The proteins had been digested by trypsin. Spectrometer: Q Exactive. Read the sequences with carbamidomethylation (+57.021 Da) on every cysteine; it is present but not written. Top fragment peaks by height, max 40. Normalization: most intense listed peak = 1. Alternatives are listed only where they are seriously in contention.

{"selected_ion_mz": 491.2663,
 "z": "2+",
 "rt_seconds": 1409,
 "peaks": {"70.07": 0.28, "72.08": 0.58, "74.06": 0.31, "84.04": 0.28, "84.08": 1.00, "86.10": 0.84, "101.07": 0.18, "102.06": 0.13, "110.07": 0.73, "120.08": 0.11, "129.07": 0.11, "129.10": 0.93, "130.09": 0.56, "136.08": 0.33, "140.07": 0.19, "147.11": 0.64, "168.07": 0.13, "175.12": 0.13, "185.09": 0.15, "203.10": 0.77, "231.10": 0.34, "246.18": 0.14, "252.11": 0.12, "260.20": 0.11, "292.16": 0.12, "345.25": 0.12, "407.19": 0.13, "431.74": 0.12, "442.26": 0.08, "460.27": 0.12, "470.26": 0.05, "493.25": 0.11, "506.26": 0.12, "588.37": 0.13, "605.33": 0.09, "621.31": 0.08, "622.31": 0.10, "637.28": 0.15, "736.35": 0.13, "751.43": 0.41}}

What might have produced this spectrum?
TEYKDVVK - 99%

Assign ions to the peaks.
y1 147.11 | y2 246.18 | y3 345.25 | y4 460.27 | y5 588.37 | y6 751.43 | b2 231.10 | b5 637.28 | b6 736.35 | y1-H2O 129.10 | y1-NH3 130.09 | y4-H2O 442.26 | y7-H2O^2+ 431.74 | a1 74.06 | a2 203.10 | internal YK 292.16 | internal YKD 407.19 | internal YKDV 506.26 | imm. V 72.08 | imm. E-H2O 84.04 | imm. K-NH3 84.08 | imm. E 102.06 | imm. Y 136.08